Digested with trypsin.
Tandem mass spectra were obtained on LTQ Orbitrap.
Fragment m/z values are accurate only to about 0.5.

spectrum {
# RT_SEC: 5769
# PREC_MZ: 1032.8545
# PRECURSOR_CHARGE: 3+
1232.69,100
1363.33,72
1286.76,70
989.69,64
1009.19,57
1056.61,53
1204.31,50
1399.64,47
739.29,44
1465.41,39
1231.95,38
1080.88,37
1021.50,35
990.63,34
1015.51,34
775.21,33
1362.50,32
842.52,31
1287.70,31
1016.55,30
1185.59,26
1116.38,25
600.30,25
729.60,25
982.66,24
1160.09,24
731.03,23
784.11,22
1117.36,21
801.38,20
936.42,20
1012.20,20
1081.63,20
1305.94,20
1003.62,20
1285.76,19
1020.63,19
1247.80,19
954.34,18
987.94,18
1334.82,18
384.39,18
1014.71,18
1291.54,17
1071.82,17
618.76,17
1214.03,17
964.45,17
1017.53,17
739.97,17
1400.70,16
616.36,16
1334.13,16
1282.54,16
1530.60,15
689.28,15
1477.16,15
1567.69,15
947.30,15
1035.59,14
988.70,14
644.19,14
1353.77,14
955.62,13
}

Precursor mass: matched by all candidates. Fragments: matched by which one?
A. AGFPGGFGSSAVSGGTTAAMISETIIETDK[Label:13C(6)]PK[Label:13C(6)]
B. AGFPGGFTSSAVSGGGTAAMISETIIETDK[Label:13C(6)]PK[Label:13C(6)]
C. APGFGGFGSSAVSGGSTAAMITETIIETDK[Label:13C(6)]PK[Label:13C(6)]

Candidate C.

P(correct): 0.99
Peak assignments: 384.39 y3 | 600.30 y5 | 616.36 b7-H2O | 644.19 y11++ | 729.60 y6 | 739.29 b18-H2O++ | 784.11 b19++ | 801.38 y14++ | 842.52 y7 | 936.42 b11 | 955.62 y8 | 987.94 y19++ | 1009.19 y31+++ | 1012.20 b23-H2O++ | 1035.59 b12 | 1056.61 y9 | 1071.82 b24++ | 1080.88 y21++ | 1116.38 y22++ | 1160.09 y23++ | 1185.59 y10 | 1231.95 y25++ | 1286.76 y11 | 1287.70 y11 iso1 | 1305.94 y26++ | 1334.13 y27++ | 1353.77 y28-H2O++ | 1362.50 y28++ | 1399.64 y12 | 1400.70 y12 iso1 | 1530.60 y13